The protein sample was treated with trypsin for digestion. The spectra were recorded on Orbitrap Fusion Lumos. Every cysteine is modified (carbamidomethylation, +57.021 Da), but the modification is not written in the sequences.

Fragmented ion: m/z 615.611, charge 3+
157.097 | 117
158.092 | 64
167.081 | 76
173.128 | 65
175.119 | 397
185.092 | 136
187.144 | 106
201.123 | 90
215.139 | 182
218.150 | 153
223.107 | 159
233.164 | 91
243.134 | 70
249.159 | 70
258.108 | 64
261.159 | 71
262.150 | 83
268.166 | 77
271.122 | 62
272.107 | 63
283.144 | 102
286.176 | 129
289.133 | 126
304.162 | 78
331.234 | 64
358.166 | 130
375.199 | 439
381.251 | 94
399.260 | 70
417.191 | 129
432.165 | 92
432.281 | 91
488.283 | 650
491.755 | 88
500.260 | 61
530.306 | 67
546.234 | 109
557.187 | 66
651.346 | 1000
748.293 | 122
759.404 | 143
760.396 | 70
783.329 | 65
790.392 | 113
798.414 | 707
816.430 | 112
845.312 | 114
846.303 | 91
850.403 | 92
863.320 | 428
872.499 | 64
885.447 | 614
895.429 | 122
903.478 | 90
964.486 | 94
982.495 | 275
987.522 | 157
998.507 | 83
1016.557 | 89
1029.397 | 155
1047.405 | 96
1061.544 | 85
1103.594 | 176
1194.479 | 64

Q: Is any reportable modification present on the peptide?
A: No modifications to list.

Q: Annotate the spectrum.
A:
157.097	PS-CO internal
158.092	y1-NH3
167.081	PS-H2O internal
175.119	y1
185.092	PS internal
258.108	QE internal
271.122	b2-H2O
272.107	b2-NH3
289.133	b2
304.162	y2
375.199	y3
417.191	b3
432.165	b7++
488.283	y4
491.755	y8++
546.234	b4
651.346	y5
748.293	b6
798.414	y6
845.312	b7-H2O
863.320	b7
885.447	y7
964.486	y8-H2O
982.495	y8
1029.397	b9-H2O
1047.405	b9
1194.479	b10

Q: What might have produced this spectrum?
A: CKQESDDPSFYLAER
Posterior probability: 99%

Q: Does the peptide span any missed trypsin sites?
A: Yes, 1: after K2.

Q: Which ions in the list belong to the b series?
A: b2, b3, b4, b6, b7, b9 and b10.